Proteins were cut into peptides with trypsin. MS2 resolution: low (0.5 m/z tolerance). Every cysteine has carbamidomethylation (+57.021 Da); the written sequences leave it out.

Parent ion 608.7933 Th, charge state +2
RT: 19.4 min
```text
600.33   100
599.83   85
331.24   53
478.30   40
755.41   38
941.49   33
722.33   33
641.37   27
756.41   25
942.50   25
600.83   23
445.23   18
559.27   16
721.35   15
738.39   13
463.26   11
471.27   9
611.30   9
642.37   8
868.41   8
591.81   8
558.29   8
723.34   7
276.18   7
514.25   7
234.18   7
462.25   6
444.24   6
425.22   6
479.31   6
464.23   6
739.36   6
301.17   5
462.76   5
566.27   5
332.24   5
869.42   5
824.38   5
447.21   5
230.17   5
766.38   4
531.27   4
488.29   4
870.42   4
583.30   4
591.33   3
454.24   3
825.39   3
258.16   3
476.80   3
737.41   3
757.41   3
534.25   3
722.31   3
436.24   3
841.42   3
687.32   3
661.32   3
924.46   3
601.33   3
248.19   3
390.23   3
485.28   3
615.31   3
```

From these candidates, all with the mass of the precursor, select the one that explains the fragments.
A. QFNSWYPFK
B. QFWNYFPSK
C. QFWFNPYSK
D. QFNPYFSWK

Answer: B (QFWNYFPSK). Count the b and y ions that match: 5 for A, 10 for B, 7 for C and 4 for D.

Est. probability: 99%
Matched peaks:
  234.18 y2
  248.19 a2
  258.16 b2-H2O
  276.18 b2
  331.24 y3
  444.24 b3-H2O
  445.23 b3-NH3
  462.25 b3
  471.27 y7 2+
  478.30 y4
  479.31 y4 iso1
  558.29 b4-H2O
  559.27 b4-NH3
  599.83 precursor-H2O 2+
  641.37 y5
  642.37 y5 iso1
  721.35 b5-H2O
  722.33 b5-NH3
  723.34 b5-NH3 iso1
  737.41 y6-H2O
  738.39 y6-NH3
  739.36 b5
  755.41 y6
  868.41 b6-H2O
  924.46 y7-NH3
  941.49 y7
  942.50 y7 iso1